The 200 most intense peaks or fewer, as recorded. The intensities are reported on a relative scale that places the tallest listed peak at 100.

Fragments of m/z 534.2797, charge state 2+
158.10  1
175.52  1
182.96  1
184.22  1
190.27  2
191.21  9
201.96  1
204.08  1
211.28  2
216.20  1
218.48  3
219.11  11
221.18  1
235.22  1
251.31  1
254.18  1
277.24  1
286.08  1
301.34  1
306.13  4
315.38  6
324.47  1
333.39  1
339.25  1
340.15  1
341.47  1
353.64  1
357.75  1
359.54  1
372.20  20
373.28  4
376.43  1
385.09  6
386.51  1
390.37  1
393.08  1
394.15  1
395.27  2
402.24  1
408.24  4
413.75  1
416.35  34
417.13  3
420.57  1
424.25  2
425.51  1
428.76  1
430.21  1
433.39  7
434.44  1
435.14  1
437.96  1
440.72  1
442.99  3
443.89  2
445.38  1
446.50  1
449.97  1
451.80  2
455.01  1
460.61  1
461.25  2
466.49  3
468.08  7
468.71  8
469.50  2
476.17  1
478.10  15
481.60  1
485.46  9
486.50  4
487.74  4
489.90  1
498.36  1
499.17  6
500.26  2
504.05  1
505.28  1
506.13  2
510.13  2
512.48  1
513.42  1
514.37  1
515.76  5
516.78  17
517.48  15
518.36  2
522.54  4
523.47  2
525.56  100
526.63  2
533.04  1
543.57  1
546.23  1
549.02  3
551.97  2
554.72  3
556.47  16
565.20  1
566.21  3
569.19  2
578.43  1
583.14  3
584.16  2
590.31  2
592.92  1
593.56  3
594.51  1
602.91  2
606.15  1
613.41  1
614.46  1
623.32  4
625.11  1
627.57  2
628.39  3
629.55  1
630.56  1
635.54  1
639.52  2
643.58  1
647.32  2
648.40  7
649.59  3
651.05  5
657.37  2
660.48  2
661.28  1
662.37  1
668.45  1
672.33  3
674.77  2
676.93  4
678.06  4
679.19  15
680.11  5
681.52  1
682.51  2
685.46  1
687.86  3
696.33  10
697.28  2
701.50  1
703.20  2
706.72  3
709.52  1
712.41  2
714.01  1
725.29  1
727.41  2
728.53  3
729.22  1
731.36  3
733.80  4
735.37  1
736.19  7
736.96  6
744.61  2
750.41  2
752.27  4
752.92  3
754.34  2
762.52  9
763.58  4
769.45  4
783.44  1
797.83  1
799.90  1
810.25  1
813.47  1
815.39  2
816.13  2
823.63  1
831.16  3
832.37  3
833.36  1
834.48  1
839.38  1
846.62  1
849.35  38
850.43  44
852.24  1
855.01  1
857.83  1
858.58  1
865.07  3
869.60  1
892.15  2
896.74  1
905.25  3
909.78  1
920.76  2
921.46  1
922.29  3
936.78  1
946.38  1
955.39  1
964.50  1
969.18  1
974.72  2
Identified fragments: a2+ (191.21), b2+ (219.11), b3+ (306.13), y4+ (372.20), y4+ isotope (373.28), y8-H2O++ (416.35), y5+ (485.46), p-H2O++ (525.56), b5-NH3+ (566.21), y6+ (648.40), y6+ isotope (649.59), b6+ (696.33), b6+ isotope (697.28), y7+ (762.52), y7+ isotope (763.58), y8+ (849.35), b8+ (850.43)
Interpretation: AFSNYLGPAK
Probability correct: 99%
Not ruled out: nothing close
Modified residues: none; Elemental formula: C50H74N12O14; Precursor mass error: +0.1 ppm; Bond coverage: 6 of 9; Neutral mass: 1066.545 Da

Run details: Source organism: Oryza sativa. Sample details: material: undifferentiated cultured cells; extract: tryptic digest. Digestion: trypsin. Mass spectrometer used: LTQ Orbitrap. MS2 resolution: low (0.5 m/z tolerance).